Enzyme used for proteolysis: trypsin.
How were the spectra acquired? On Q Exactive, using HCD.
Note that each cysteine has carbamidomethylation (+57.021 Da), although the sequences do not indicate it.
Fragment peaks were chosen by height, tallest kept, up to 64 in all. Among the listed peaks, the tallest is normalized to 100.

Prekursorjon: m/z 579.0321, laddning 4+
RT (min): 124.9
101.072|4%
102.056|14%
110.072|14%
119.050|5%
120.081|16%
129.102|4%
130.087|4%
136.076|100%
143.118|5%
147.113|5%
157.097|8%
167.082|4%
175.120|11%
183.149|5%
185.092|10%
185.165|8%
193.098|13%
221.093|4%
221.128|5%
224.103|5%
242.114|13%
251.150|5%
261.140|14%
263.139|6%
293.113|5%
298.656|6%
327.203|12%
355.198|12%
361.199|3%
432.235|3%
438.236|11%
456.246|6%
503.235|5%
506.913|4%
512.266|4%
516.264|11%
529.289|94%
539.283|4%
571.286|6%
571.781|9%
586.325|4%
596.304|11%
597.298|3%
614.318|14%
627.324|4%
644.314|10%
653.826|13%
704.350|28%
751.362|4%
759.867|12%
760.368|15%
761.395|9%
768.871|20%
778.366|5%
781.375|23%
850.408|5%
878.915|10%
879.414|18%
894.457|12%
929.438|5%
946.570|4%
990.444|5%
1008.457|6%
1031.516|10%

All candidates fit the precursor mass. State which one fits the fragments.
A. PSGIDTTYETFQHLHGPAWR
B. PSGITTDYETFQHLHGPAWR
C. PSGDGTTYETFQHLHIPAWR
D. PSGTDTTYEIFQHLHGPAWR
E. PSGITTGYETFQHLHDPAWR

E fits best.

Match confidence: almost certain
Ion assignments: 136.076 [imm. Y], 529.289 [y4], 704.350 [y11^2+], 781.375 [y6], 768.871 [y12^2+], 879.414 [y14^2+ iso1], 120.081 [imm. F], 760.368 [y12-H2O^2+ iso1], 614.318 [b7], 110.072 [imm. H], 102.056 [imm. E], 653.826 [y10^2+], 193.098 [internal GY-CO], 242.114 [b3], 355.198 [b4], 894.457 [y7], 327.203 [a4], 759.867 [y12-H2O^2+], 516.264 [y8^2+], 596.304 [b7-H2O], 175.120 [y1], 438.236 [b5-H2O], 644.314 [y5], 1031.516 [y8], 185.092 [b2], 878.915 [y14^2+], 571.781 [y9-NH3^2+], 157.097 [a2], 571.286 [y9-H2O^2+], 456.246 [b5], 224.103 [b3-H2O], 251.150 [internal HL], 929.438 [y15^2+], 850.408 [y13^2+], 293.113 [internal YE], 503.235 [internal HLHD], 167.082 [b2-H2O], 101.072 [imm. Q], 512.266 [y4-NH3], 539.283 [b6-H2O], 221.093 [internal GY], 361.199 [y2], 432.235 [y3]